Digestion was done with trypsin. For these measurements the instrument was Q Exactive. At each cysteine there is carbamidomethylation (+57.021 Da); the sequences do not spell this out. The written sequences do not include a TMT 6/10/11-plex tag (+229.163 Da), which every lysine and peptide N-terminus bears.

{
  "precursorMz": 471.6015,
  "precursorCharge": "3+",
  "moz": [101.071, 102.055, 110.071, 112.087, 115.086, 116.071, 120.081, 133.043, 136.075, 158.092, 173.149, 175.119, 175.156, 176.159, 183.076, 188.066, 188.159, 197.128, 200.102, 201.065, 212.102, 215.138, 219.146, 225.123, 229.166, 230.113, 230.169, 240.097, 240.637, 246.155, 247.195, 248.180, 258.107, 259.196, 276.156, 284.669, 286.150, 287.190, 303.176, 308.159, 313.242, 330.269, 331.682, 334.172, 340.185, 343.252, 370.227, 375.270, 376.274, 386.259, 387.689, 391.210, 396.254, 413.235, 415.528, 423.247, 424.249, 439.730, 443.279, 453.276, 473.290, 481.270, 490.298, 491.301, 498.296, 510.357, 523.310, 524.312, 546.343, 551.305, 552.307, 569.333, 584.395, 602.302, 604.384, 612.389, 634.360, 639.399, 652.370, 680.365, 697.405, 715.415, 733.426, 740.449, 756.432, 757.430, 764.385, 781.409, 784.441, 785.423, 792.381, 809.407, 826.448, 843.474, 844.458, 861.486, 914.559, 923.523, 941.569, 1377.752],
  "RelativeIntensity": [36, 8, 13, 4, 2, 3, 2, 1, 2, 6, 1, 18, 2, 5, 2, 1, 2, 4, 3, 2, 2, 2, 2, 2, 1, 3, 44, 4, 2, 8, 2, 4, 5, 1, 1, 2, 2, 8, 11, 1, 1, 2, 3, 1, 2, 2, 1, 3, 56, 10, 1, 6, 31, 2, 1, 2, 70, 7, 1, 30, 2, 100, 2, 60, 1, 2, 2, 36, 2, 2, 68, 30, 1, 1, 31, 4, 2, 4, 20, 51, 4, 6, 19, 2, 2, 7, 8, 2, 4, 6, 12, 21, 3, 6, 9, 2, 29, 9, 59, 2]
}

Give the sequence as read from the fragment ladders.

Converting the precursor at m/z 471.6015 (3+) to neutral mass gives 1411.783 Da.

Start at 19.018 (water plus a proton) and follow the y series from the C-terminus:
y1 376.274: +357.256 = K(+229.16)
y2 491.301: +115.027 = D
y3 604.384: +113.083 = L/I
y4 733.426: +129.042 = E
y5 861.486: +128.060 = Q
Whole peptide (MH+) minus the last y ion: 551.30 = a stretch of undetermined residues

b ions read from the N-terminal end; the starting point is a proton (1.007):
b1 287.190: +286.183 = G with the terminal +229.16
b2 424.249: +137.059 = H
b3 481.270: +57.021 = G
b4 552.307: +71.037 = A
b5 680.365: +128.058 = Q
b6 809.407: +129.042 = E
Spacing between the final b ion and MH+ minus water: 585.37 = a stretch of undetermined residues

Spectrum assigned to GHGAQELDK (calc. 1411.783 Da). Telling L from I takes more than these masses.

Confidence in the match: 99%
Peak assignments:
m/z 481.270: b3
m/z 424.249: b2
m/z 552.307: b4
m/z 491.301: y2
m/z 376.274: y1
m/z 680.365: b5
m/z 230.169: cleaved tag
m/z 524.312: a4
m/z 101.071: immonium Q
m/z 396.254: a2
m/z 604.384: y3
m/z 453.276: a3
m/z 809.407: b6
m/z 652.370: a5
m/z 733.426: y4
m/z 110.071: immonium H
m/z 792.381: b6-NH3
m/z 844.458: y5-NH3
m/z 287.190: b1
m/z 246.155: y2^2
m/z 102.055: immonium E
m/z 715.415: y4-H2O
m/z 843.474: y5-H2O
m/z 258.107: int. QE
m/z 240.097: int. QE-H2O
m/z 200.102: int. AQ
m/z 230.113: int. QE-CO
m/z 331.682: b5-H2O^2
m/z 861.486: y5
m/z 781.409: a6
m/z 473.290: y2-H2O
m/z 259.196: a1